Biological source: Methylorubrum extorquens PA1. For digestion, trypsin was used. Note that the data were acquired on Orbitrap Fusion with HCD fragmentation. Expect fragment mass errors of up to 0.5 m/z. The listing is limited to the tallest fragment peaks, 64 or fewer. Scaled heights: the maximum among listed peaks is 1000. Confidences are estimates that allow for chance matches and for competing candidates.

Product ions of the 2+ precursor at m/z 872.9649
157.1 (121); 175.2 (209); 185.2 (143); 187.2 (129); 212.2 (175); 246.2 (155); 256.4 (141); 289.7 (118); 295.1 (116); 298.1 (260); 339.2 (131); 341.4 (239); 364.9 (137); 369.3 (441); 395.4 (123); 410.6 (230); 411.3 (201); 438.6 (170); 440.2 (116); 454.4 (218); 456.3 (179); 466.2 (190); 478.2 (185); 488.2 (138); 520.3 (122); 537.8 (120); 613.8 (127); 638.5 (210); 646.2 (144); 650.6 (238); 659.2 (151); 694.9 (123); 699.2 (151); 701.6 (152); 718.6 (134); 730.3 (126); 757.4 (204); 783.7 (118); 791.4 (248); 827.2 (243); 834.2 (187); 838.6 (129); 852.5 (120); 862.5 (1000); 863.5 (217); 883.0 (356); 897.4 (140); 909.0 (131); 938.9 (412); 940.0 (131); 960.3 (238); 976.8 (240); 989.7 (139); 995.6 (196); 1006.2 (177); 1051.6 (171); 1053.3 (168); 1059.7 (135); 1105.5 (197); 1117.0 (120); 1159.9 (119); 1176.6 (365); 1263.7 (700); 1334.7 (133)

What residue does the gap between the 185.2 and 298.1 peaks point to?
The match is leucine or isoleucine (L/I): gap 112.9, residue mass 113.1.

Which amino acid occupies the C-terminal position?
Arginine, written R.

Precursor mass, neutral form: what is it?
1743.915 Da, from (m/z − 1.00728) × 2.

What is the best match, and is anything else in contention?
ALLLASAENPDALAGYR - 99%

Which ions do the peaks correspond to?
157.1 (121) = a2 or y1-H2O; 175.2 (209) = y1; 185.2 (143) = b2; 187.2 (129) = n/a; 212.2 (175) = n/a; 246.2 (155) = n/a; 256.4 (141) = n/a; 289.7 (118) = n/a; 295.1 (116) = n/a; 298.1 (260) = b3; 339.2 (131) = n/a; 341.4 (239) = n/a; 364.9 (137) = n/a; 369.3 (441) = n/a; 395.4 (123) = y3; 410.6 (230) = n/a; 411.3 (201) = n/a; 438.6 (170) = n/a; 440.2 (116) = n/a; 454.4 (218) = a5; 456.3 (179) = n/a; 466.2 (190) = y4; 478.2 (185) = n/a; 488.2 (138) = n/a; 520.3 (122) = n/a; 537.8 (120) = n/a; 613.8 (127) = n/a; 638.5 (210) = n/a; 646.2 (144) = n/a; 650.6 (238) = y6; 659.2 (151) = n/a; 694.9 (123) = n/a; 699.2 (151) = n/a; 701.6 (152) = n/a; 718.6 (134) = n/a; 730.3 (126) = n/a; 757.4 (204) = n/a; 783.7 (118) = n/a; 791.4 (248) = n/a; 827.2 (243) = n/a; 834.2 (187) = n/a; 838.6 (129) = n/a; 852.5 (120) = n/a; 862.5 (1000) = y8; 863.5 (217) = y8 isotope; 883.0 (356) = n/a; 897.4 (140) = n/a; 909.0 (131) = n/a; 938.9 (412) = n/a; 940.0 (131) = n/a; 960.3 (238) = n/a; 976.8 (240) = n/a; 989.7 (139) = n/a; 995.6 (196) = n/a; 1006.2 (177) = n/a; 1051.6 (171) = n/a; 1053.3 (168) = n/a; 1059.7 (135) = n/a; 1105.5 (197) = y10; 1117.0 (120) = n/a; 1159.9 (119) = n/a; 1176.6 (365) = y11; 1263.7 (700) = y12; 1334.7 (133) = y13